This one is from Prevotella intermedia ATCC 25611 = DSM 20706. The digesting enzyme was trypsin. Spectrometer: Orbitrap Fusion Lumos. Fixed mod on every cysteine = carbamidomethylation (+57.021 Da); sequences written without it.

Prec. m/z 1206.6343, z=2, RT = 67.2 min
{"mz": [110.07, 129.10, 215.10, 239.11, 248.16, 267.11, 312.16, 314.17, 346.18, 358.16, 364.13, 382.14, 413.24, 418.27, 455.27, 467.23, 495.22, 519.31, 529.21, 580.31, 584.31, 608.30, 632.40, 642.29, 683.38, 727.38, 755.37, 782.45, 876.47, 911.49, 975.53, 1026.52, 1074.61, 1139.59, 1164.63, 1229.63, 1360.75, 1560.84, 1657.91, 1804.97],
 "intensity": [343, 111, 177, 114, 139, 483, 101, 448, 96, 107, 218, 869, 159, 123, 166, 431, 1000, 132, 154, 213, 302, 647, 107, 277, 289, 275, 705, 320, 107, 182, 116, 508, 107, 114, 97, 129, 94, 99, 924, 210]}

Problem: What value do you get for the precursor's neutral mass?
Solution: (m/z − 1.00728) × 2 = 2411.254 Da.

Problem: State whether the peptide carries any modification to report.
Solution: Nope.

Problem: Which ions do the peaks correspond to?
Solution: 248.16 is y2; 418.27 is y4; 519.31 is y5; 632.40 is y6; 876.47 is y8; 975.53 is y9; 1074.61 is y10; 1560.84 is y14; 1657.91 is y15; 1804.97 is y16; 267.11 is b2; 382.14 is b3; 495.22 is b4; 608.30 is b5; 755.37 is b6; 1026.52 is b18 2+; 129.10 is y1-H2O; 364.13 is b3-H2O; 239.11 is a2; 467.23 is a4; 580.31 is a5; 727.38 is a6; 358.16 is int. EDI; 455.27 is int. IFPP; 584.31 is int. PPFIE; 683.38 is int. PPFIEV; 110.07 is imm(H)

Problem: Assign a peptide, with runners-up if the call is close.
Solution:
#1 HEDIIFPPFIEVVEDITGITK [confident]